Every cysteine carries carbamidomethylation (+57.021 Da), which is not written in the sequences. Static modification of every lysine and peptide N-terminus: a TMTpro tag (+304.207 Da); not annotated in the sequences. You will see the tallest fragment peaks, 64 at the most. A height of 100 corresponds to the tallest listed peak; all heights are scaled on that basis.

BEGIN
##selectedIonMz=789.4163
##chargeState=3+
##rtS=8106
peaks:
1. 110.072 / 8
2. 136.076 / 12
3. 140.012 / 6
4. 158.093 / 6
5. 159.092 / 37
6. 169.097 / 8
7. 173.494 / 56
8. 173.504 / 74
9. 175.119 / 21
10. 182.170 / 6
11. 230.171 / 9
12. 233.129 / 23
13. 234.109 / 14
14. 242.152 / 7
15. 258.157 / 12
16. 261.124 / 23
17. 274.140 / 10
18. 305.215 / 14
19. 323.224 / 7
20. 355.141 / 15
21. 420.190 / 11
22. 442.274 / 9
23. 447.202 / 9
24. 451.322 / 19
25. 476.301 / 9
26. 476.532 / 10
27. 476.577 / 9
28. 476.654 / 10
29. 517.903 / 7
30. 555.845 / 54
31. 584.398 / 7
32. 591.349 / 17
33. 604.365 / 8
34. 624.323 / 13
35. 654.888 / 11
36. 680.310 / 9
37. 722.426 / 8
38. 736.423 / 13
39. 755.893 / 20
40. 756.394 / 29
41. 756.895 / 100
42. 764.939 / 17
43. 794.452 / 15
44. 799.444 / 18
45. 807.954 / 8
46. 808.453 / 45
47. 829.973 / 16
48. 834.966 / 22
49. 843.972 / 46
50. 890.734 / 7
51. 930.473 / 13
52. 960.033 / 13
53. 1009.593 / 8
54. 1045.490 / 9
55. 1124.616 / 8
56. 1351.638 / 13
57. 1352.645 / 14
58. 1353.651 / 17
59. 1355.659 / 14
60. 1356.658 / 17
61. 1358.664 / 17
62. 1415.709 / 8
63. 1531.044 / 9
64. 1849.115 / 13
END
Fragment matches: 234.109 = y2 | 420.190 = y3 | 680.310 = y5 | 591.349 = b3 | 555.845 = b5++ | 604.365 = b6++ | 654.888 = b7++ | 736.423 = b8++ | 764.939 = b9++ | 808.453 = b10++ | 843.972 = b11++ | 799.444 = b10-H2O++ | 834.966 = b11-H2O++ | 447.202 = int(PYW) | 136.076 = imm Y | 159.092 = imm W | 305.215 = tag ion
Suggested sequence: SQASKPTYGSAPYWTN - confident, 99%
Cleavages seen: 10 of 15
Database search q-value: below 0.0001
Source protein: Ubiquitin-associated protein 2 (Ubap2, Q91VX2)
Precursor neutral mass: 2365.227 Da
Order taken from the database: S1-A3, S4-K5, P12-Y13, T15-N16

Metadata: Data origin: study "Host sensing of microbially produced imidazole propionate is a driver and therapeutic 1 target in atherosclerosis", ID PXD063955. The sample derives from Mus musculus. Protein cleavage by trypsin. The mass spectrometer used was Orbitrap Fusion, with HCD as the fragmentation method.